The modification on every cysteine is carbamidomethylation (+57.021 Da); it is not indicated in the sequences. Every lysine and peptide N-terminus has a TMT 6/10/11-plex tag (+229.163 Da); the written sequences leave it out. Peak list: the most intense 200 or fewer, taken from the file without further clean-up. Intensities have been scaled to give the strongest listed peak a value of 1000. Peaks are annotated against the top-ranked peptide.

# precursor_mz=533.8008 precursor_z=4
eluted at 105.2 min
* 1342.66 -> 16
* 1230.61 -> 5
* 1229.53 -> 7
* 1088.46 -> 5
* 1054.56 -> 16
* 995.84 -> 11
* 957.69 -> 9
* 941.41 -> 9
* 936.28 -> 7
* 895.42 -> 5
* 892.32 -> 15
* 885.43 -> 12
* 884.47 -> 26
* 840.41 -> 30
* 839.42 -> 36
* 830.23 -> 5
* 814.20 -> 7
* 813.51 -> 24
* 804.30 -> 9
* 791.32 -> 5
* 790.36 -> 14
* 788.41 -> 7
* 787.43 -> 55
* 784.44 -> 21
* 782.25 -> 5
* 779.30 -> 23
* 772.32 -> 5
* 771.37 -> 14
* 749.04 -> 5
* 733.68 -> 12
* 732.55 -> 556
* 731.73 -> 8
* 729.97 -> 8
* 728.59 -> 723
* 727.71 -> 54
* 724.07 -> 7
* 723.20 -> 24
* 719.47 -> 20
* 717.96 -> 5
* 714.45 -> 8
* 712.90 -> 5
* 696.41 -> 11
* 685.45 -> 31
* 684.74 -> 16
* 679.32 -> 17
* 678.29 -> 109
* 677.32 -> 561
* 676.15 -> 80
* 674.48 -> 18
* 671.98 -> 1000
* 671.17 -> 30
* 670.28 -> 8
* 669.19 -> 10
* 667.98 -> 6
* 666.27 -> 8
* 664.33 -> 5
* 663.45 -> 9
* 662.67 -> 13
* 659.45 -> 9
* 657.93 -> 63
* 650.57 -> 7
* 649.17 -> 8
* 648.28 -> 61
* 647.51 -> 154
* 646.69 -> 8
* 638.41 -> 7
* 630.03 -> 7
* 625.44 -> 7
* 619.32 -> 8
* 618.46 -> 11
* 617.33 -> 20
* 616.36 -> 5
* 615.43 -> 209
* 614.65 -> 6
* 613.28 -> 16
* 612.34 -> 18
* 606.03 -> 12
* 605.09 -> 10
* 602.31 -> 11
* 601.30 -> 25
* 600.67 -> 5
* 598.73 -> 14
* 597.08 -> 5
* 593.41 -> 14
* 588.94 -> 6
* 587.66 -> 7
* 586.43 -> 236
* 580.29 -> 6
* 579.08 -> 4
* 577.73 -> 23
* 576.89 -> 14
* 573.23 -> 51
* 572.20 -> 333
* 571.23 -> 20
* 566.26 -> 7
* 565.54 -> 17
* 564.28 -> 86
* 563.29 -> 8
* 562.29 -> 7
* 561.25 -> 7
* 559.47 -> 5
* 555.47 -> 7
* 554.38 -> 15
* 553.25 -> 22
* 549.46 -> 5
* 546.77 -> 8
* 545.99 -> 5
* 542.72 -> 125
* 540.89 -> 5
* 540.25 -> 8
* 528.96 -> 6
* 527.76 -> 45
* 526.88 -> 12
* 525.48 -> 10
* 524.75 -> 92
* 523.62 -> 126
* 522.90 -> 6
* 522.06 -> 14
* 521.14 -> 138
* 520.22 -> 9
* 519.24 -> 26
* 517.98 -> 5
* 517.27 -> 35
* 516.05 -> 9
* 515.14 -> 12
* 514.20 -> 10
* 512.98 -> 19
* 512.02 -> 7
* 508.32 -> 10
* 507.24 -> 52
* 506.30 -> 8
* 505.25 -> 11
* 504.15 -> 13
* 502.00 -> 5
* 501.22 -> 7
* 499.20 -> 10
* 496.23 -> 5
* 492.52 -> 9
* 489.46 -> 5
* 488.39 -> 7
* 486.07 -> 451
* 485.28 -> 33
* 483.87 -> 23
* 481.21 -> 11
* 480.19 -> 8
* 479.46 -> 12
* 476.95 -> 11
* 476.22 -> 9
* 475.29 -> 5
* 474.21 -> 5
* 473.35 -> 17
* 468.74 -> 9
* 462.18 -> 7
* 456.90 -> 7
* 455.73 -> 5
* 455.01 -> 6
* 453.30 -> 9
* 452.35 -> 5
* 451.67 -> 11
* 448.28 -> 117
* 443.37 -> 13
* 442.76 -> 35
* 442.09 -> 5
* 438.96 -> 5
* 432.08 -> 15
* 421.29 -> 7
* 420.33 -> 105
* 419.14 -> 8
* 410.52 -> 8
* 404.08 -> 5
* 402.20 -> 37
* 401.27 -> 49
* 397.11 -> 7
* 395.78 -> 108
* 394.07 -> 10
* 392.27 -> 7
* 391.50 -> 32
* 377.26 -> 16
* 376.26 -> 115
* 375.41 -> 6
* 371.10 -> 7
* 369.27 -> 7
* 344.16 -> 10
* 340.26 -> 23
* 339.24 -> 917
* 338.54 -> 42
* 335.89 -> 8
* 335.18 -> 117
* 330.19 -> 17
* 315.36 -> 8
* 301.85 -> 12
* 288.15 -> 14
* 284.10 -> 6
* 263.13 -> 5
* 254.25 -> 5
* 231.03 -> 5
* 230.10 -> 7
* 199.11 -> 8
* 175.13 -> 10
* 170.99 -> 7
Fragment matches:
ion	m/z
y1	376.26
y2	507.24
y3	564.28
y4	677.32
y4 2+	339.24
y5 2+	395.78
y10 2+	647.51
y11 2+	676.15
y12 2+	732.55
b4	572.20
b5 2+	335.18
b7	839.42
b7 2+	420.33
b9 2+	517.27
b11 2+	615.43
b12 2+	671.98
b13 2+	728.59
b15 2+	813.51
y1 isotope	377.26
y2 isotope	508.32
b4 isotope	573.23
y4 isotope	678.29
Top candidate: GDP[Oxidation]GPP[Oxidation]GPPPVILP[Oxidation]GMK
Confidence: 70%
Precursor neutral mass: 2131.174 Da

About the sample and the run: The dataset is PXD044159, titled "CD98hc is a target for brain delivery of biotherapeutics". The specimen is from Homo sapiens. The peptides come from proteins digested with trypsin. Setup: Orbitrap Fusion, CID. MS2 resolution: low (0.5 m/z tolerance).